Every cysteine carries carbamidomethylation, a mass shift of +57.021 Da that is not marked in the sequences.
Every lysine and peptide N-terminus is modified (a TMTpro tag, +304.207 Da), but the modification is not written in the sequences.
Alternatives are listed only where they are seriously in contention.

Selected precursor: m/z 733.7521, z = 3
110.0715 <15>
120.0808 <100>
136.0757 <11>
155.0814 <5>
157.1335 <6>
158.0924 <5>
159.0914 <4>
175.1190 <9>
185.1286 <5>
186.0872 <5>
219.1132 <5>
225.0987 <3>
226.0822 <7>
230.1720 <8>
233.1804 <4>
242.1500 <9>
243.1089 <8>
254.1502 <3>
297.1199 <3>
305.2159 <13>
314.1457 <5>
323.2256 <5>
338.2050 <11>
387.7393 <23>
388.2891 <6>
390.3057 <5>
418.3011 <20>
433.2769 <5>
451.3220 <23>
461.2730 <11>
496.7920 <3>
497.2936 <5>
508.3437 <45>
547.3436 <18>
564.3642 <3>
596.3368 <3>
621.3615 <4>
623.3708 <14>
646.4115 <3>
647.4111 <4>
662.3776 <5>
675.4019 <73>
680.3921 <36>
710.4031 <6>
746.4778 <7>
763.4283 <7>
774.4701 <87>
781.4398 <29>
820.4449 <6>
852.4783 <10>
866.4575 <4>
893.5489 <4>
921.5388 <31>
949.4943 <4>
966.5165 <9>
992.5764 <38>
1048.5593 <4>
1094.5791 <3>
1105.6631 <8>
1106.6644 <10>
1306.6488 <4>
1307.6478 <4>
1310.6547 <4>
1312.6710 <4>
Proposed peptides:
1. IEQVFALQNATGDGK	0.99
Modifications: only the fixed ones
Calculated mass: 2198.2192 Da
Mass error: +6.9 ppm
Intensity explained: 77%
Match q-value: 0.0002
Precursor neutral mass: 2198.234 Da
Order not fixed by the main ion series: none
Interpreted peaks: 451.3220 = y1 | 508.3437 = y2 | 623.3708 = y3 | 680.3921 = y4 | 781.4398 = y5 | 852.4783 = y6 | 966.5165 = y7 | 1094.5791 = y8 | 418.3011 = b1 | 547.3436 = b2 | 675.4019 = b3 | 774.4701 = b4 | 921.5388 = b5 | 992.5764 = b6 | 1105.6631 = b7 | 662.3776 = y4-H2O | 763.4283 = y5-H2O | 949.4943 = y7-NH3 | 390.3057 = a1 | 647.4111 = a3 | 746.4778 = a4 | 893.5489 = a5 | 157.1335 = internal-AL-CO | 158.0924 = internal-NA-CO | 185.1286 = internal-AL | 186.0872 = internal-NA | 219.1132 = internal-FA | 242.1500 = internal-LQ | 243.1089 = internal-QN | 314.1457 = internal-QNA | 120.0808 = immonium F | 305.2159 = cleaved tag | 1106.6644 = b7 isotope

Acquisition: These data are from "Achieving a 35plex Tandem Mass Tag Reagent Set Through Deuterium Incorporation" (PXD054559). The sample material stems from Homo sapiens. Sample details: material: cells. The digest was prepared with trypsin. The data were collected using HCD fragmentation.